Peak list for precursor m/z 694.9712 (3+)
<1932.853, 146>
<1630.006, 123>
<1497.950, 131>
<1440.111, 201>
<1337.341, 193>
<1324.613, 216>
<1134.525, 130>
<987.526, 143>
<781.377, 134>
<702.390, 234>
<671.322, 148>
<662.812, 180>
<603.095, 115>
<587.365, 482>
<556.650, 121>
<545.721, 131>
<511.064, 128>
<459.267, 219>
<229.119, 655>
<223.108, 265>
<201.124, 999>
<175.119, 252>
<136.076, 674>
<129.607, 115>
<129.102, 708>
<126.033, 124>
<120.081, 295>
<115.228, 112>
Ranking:
- VEFS[Phospho]YSSTDDAVDKGQVR (30%)
- VEFSYS[Phospho]STDDAVDKGQVR (20%)
- VEFSYSS[Phospho]TDDAVDKGQVR (20%)
- VEFSY[Phospho]SSTDDAVDKGQVR (10%)
- another sequence or form (20%)
What each peak is (first sequence): 120.081: immonium F, 136.076: immonium Y, 175.119: y1, 201.124: a2, 229.119: b2, 459.267: y4, 587.365: y5, 702.390: y6, 987.526: y9

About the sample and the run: organism=Exaiptasia diaphana. Urea lysis, FASP trypsin/Lys-C digestion, high pH reversed-phase fractionation, TiO2 phosphopeptide enrichment, nanoLC on C18 with Q Exactive HF (DDA) or Orbitrap Fusion Lumos (DIA). Conditions of this sample: material: whole anemones; extract: TiO2 phosphopeptide enrichment after high pH fractionation. Peptides were produced with trypsin as the protease. These are deconvoluted peaks, so an ion of higher charge, the precursor included, can appear at its 1+ m/z.